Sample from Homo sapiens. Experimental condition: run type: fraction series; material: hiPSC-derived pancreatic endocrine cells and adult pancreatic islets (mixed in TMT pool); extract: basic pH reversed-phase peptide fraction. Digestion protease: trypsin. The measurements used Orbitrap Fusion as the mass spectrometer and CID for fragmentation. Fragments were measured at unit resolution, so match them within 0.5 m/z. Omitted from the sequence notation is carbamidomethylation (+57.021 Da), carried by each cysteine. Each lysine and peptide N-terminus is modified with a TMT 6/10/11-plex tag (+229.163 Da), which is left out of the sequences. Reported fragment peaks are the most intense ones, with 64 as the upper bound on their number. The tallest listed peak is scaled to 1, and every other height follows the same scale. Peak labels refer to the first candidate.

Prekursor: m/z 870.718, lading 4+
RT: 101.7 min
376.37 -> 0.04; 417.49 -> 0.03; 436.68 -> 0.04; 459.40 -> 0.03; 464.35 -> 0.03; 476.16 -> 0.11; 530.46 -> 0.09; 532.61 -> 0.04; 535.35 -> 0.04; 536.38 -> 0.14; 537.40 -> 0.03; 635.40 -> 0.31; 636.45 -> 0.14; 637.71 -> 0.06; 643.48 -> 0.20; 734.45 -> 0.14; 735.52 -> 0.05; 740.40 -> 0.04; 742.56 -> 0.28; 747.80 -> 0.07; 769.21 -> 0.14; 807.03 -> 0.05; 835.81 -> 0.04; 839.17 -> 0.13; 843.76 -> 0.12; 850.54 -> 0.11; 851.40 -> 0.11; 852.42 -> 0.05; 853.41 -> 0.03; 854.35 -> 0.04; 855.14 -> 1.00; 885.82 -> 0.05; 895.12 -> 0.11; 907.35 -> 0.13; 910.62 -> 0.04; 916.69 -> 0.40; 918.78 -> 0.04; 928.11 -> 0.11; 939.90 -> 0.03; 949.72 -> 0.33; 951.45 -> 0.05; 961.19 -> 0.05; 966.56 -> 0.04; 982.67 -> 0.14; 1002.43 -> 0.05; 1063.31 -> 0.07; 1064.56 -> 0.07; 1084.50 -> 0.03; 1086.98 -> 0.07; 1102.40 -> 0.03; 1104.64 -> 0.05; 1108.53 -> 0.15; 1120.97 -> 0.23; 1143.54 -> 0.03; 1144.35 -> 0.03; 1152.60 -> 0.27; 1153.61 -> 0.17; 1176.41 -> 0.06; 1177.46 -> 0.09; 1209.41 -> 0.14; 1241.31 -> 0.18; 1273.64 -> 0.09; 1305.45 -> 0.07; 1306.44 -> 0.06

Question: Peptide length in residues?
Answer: It contains 25 residues.

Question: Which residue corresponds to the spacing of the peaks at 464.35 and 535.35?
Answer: The gap comes to 71.00. The residue that fits is alanine (A), residue mass 71.04.

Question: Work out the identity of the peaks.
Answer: y1 = 376.37, y2 = 536.38, y3 = 635.40, y4 = 734.45, y9 = 1273.64, y16++ = 1152.60, y17++ = 1209.41, b2 = 464.35, b3 = 535.35, b14++ = 966.56, b20++ = 1305.45, b12-H2O++ = 850.54, y2 M+1 = 537.40, y4 M+1 = 735.52

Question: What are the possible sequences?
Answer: YAATSQVLLPSKDVM(ox)QGTDEHVVCK 0.99

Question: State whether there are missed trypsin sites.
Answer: 1, after K12.

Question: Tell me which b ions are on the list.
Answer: b2, b3, b14 and b20.

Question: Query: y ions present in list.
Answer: y1, y2, y3, y4, y9, y16 and y17.

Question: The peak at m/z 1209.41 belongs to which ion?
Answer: That's y17++ at m/z 1209.41, in other words the last 17 residues (LPSKDVMQGTDEHVVCK), charge 2+.